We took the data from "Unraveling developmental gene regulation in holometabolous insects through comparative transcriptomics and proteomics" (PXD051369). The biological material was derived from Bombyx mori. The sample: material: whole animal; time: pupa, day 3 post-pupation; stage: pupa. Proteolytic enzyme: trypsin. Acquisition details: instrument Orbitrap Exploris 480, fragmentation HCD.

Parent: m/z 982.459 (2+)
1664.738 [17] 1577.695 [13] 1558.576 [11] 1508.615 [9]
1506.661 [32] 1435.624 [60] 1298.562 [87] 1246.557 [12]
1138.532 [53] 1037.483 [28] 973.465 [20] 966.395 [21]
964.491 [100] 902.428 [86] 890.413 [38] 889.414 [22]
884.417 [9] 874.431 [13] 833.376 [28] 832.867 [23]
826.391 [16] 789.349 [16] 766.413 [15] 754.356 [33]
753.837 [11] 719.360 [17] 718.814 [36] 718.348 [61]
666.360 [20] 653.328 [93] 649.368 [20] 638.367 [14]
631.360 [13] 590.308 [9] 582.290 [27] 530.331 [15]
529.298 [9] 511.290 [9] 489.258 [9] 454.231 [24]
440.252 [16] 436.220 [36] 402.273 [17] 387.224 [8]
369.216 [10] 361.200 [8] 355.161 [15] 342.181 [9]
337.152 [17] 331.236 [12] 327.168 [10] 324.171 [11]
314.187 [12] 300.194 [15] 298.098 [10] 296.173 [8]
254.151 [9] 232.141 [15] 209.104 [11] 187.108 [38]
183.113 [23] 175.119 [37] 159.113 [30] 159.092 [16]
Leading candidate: SVLSAAHC[+57.0215]TFGDQTGAWR (near certain, 99%)
Formula: C84H126N26O27S | Explained intensity: 46% | Neutral mass: 1962.903 Da
Peak labels:
  159.092 Imm-W
  159.113 a2
  175.119 y1
  187.108 b2
  209.104 internal AH
  298.098 internal HC[+57.0215]
  300.194 b3
  361.200 y2
  369.216 b4-H2O
  387.224 b4
  440.252 b5-H2O
  489.258 y4
  511.290 b6-H2O
  529.298 b6
  590.308 y5
  638.367 a7
  666.360 b7
  753.837 y13++
  789.349 y14++
  826.391 b8
  832.867 y15++
  889.414 y16++
  890.413 y8
  973.465 precursor-H2O++
  1037.483 y9
  1138.532 y10
  1246.557 b12
  1298.562 y11
  1435.624 y12
  1506.661 y13
  1577.695 y14
  1664.738 y15